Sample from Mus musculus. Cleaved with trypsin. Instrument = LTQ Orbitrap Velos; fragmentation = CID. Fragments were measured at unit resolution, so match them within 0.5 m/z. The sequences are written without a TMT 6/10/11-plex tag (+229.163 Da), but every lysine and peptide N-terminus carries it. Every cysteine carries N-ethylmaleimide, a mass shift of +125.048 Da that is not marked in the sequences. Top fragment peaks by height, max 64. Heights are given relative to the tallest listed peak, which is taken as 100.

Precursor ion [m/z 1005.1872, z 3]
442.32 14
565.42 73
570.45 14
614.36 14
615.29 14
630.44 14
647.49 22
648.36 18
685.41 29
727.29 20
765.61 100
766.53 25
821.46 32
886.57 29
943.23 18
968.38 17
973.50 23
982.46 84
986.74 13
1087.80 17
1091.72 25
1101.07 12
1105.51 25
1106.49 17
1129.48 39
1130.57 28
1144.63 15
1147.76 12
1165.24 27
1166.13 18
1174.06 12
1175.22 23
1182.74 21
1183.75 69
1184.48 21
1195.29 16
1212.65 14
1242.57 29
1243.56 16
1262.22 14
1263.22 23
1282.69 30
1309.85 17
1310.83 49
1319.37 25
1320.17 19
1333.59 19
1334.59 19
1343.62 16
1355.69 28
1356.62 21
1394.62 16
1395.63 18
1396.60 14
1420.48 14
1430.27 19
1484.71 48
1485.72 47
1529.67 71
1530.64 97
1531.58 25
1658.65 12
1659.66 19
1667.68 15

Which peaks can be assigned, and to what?
442.32 -> b2 | 565.42 -> b8^2+ | 570.45 -> b3 | 685.41 -> b4 | 727.29 -> y5 | 765.61 -> y11^2+ | 886.57 -> y13^2+ or b6 | 943.23 -> y14^2+ | 968.38 -> y7 | 982.46 -> b7-H2O | 1087.80 -> b16^2+ | 1105.51 -> y8 | 1106.49 -> y8 isotope | 1129.48 -> b8 | 1130.57 -> b8 isotope | 1165.24 -> y18^2+ | 1242.57 -> b9 | 1243.56 -> b9 isotope | 1333.59 -> y9 | 1343.62 -> y21^2+ | 1355.69 -> b10 | 1356.62 -> b10 isotope | 1420.48 -> b21^2+ | 1484.71 -> b11 | 1485.72 -> b11 isotope | 1529.67 -> y11 | 1658.65 -> y12

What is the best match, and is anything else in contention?
VIQDSNNELLEPVCHQLFELYR
Confidence in the match: 0.99